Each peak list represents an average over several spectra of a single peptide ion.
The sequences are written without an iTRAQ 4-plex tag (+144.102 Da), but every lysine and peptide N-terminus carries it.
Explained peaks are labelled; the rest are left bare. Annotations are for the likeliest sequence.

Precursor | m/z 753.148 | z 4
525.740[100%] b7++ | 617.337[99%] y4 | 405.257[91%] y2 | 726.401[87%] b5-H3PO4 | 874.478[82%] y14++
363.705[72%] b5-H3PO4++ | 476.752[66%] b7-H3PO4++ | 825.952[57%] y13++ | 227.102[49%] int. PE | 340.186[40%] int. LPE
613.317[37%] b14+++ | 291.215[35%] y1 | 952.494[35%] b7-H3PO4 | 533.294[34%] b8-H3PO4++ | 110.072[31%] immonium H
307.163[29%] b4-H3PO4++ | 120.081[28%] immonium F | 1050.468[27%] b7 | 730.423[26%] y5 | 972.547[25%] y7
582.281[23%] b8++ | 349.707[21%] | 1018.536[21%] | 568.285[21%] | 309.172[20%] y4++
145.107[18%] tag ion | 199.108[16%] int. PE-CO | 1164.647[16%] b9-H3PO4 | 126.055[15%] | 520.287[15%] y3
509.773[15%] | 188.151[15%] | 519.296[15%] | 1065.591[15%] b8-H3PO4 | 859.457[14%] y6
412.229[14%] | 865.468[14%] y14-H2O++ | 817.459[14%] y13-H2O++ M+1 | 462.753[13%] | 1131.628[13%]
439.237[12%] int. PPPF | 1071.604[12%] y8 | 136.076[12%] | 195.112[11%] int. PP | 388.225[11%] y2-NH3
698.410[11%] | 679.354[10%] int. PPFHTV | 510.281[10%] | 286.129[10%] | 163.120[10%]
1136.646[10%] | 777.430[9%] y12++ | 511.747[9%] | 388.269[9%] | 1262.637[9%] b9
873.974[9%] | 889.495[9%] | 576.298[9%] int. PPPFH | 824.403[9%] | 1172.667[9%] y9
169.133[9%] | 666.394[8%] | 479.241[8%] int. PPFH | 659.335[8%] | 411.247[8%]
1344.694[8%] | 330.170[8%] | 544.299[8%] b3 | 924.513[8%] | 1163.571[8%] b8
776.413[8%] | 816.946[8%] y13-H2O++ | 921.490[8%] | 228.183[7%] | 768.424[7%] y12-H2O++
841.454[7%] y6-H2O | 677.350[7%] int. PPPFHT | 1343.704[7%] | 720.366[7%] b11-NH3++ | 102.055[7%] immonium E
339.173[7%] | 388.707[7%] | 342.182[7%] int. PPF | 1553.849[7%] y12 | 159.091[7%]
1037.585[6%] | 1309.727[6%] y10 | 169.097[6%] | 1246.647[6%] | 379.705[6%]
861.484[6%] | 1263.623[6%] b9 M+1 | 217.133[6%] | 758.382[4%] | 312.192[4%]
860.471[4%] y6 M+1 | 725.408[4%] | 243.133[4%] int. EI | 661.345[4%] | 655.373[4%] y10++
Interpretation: RENS[+79.9663]LPEIVPPPFHTVLELPDNK
Est. probability: 99%
PTMs: phosphorylation on S4
Chemical formula: C128[13C]6H214N33[15N]2O41P
Explained intensity: 77%
Bond coverage: 16 of 22
Protein match: Rho GTPase-activating protein 31 (Arhgap31, A6X8Z5)
Protein positions: 269-291
Organism: Mus musculus

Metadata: Organism(s): Mus musculus. MS/MS fragmentation: HCD.